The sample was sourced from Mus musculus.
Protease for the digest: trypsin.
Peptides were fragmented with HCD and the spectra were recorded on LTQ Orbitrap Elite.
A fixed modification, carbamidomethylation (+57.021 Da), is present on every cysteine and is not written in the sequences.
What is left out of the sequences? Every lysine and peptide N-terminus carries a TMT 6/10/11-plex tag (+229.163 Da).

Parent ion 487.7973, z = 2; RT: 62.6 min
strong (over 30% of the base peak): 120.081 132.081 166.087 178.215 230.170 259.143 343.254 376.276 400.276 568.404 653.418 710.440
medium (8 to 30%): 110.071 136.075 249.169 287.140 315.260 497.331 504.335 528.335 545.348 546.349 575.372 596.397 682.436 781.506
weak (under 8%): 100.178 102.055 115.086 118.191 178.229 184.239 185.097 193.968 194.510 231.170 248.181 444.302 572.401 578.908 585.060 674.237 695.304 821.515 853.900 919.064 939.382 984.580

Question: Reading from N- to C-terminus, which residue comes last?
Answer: That is phenylalanine (F).

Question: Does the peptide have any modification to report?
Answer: No modification to report.

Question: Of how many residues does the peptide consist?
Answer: Number of residues: 8.

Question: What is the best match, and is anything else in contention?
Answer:
1) LGPVGGVF, 99%

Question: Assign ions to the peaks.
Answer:
F immonium 120.08
y1 166.09
intact tag 230.17
a1 315.26
b1 343.25
b2 400.28
b3 497.33
a4 568.40
b4 596.40
b5 653.42
b6 710.44

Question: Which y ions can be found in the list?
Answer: y1.